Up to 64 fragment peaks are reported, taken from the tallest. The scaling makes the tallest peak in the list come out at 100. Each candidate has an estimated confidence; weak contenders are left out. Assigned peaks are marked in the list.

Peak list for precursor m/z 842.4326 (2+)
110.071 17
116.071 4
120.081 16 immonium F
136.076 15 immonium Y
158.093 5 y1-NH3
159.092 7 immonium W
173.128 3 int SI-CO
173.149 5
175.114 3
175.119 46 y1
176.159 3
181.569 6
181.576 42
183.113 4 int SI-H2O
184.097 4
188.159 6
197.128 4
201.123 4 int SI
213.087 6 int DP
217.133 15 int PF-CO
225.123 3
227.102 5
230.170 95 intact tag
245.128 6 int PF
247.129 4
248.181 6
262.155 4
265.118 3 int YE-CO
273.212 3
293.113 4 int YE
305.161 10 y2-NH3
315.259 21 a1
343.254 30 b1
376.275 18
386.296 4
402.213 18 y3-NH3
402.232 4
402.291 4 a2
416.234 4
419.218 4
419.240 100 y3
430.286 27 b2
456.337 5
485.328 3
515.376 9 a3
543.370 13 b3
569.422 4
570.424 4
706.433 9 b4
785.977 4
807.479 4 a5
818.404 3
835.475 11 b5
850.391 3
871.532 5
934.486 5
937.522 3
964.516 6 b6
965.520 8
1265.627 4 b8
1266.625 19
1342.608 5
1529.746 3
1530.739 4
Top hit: (+229.16)-LSIYEEWDPFR
Match confidence: 99%
Alternatives: n/a
Calculated mass: 1682.8507 Da
Bond coverage: 8 of 10
Taxon: Mus musculus
Order not shown by the fragments: W7-D8, P9-F10

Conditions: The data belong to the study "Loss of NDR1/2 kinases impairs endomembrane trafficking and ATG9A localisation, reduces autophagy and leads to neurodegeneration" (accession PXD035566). The sample was obtained from Mus musculus. Proteins were cut into peptides with trypsin. Peptides were fragmented with HCD and the spectra were recorded on Orbitrap Eclipse.